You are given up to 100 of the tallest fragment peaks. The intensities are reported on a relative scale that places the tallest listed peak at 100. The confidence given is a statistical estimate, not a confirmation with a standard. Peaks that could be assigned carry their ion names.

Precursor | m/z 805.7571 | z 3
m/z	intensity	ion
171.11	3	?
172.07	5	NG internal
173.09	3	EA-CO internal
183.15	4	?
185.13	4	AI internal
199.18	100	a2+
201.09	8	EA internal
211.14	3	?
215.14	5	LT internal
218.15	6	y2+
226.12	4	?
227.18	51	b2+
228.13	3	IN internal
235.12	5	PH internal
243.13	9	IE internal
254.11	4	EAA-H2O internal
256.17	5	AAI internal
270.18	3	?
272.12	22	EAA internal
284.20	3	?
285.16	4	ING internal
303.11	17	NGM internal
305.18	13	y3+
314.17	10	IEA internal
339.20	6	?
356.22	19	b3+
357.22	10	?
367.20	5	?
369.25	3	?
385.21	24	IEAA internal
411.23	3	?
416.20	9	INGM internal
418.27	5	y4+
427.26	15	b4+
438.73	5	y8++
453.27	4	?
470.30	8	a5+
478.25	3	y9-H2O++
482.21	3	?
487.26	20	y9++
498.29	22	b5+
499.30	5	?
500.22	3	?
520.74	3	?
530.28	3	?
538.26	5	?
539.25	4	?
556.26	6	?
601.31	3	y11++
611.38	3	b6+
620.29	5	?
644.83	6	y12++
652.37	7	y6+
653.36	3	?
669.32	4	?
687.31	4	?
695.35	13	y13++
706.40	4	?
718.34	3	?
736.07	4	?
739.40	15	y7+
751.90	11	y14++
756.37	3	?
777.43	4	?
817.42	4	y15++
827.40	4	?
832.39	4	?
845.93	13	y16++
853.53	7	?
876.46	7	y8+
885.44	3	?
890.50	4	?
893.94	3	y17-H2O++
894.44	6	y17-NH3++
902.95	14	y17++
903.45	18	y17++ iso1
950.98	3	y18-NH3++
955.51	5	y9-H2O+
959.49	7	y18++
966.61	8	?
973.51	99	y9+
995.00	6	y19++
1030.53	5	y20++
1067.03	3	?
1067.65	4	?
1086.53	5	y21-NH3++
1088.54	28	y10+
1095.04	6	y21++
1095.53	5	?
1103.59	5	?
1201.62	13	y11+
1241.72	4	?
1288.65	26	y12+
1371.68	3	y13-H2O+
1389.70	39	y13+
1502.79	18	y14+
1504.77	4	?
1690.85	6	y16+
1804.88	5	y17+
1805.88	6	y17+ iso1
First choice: LIEAAINGMLTSLDPHSSFLSAK - 99%
Modified residues: none; Calculated mass: 2414.2515 Da; Mass error: -0.9 ppm; Explained intensity: 83%; Bond coverage: 19 of 22; Organism: Paracoccus denitrificans

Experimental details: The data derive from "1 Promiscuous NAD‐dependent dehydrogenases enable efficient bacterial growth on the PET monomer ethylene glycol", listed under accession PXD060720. The sample analysed here came from Paracoccus denitrificans SD1. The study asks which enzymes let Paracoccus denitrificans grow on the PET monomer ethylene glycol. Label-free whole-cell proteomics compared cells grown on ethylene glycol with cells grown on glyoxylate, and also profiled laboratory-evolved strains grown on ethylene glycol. Sample conditions: material: cells. Enzyme: trypsin. Acquired on Orbitrap Exploris 480 with HCD.